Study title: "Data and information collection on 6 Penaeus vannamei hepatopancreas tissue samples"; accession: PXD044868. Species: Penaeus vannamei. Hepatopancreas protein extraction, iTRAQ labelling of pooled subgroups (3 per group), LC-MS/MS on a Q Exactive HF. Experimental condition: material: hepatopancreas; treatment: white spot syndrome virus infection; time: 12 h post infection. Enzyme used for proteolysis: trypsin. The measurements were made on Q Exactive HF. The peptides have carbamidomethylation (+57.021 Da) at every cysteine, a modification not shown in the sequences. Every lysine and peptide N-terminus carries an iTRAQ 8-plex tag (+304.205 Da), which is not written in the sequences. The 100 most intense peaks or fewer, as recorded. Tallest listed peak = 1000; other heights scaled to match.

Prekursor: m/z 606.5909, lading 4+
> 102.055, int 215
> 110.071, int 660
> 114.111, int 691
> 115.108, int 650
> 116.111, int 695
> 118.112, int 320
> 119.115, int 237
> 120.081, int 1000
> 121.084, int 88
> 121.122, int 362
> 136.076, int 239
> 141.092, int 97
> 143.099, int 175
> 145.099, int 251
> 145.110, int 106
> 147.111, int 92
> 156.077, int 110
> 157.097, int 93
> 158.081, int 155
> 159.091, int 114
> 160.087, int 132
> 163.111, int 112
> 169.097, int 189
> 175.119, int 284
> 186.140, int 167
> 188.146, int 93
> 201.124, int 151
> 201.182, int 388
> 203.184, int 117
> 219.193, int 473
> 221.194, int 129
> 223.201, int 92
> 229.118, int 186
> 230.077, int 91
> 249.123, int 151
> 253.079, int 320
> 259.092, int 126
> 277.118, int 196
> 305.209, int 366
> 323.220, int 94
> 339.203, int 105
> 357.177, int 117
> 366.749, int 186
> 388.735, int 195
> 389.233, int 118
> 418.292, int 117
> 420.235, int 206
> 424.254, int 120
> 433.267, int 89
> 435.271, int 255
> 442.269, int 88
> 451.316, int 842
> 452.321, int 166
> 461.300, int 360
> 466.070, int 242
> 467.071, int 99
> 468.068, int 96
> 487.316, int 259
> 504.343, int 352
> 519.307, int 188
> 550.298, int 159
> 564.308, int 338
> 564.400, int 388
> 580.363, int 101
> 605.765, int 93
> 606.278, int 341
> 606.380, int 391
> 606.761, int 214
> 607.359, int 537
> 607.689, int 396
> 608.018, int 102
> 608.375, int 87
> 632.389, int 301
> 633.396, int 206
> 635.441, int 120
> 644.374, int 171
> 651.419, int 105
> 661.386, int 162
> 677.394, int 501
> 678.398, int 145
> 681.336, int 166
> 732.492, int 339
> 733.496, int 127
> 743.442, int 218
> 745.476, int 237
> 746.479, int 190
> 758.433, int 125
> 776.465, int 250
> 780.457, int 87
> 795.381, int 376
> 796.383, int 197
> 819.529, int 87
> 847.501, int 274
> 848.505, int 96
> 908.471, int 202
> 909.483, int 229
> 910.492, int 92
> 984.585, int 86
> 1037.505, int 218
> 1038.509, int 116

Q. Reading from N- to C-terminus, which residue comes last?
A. Lysine, symbol K.

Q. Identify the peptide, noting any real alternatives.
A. MGAIVAVTGDGVNDSPALK (confidence 0.99)

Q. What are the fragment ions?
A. reporter at 114.111; reporter at 115.108; reporter at 116.111; reporter at 118.112; reporter at 119.115; reporter at 121.122; int. GDG at 230.077; y4^2 at 366.749; y1 at 451.316; y1+i at 452.321; b3 at 564.308; y2 at 564.400; y3 at 635.441; b4 at 677.394; b4+i at 678.398; y4 at 732.492; y4+i at 733.496; b5 at 776.465; y5 at 819.529; b6 at 847.501; b6+i at 848.505

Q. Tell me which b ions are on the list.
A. b3, b4, b5 and b6.

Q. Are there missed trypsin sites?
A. No site was missed.

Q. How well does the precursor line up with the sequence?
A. We calculate m/z 606.5911, so the error is -0.3 ppm.